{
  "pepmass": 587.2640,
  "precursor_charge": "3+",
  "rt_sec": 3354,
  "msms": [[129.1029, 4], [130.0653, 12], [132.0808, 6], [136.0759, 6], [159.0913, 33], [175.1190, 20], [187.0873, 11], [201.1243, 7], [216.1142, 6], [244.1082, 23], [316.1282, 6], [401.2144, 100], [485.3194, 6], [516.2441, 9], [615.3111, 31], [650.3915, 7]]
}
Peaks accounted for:
m/z 401.2144: y(3)
m/z 159.0913: W immonium
m/z 615.3111: y(5)
m/z 244.1082: b(2)
m/z 175.1190: y(1)
m/z 516.2441: y(4)
m/z 216.1142: a(2)
m/z 316.1282: int(WE)
Peptide call: GWEWEGDWVVDPER
Conf.: high, 90%
Close rivals: -
PTMs: none | Chemical formula: C81H106N20O25 | Precursor mass error: +3.6 ppm | From protein: Myoferlin (Myof, Q69ZN7) | Position in protein: 891-904 | Protein's organism: Mus musculus | Measured neutral mass: 1758.770 Da | Stretches of unproven order: G1-W2, E3-V9, P12-E13

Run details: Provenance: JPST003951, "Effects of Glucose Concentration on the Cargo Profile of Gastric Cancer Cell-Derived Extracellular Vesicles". This sample is of Mus musculus origin. Recorded for this sample: strain: GAN-KP gastric cancer cells; material: extracellular vesicles from conditioned medium. The sample was digested using trypsin. The instrument in this experiment was Q Exactive.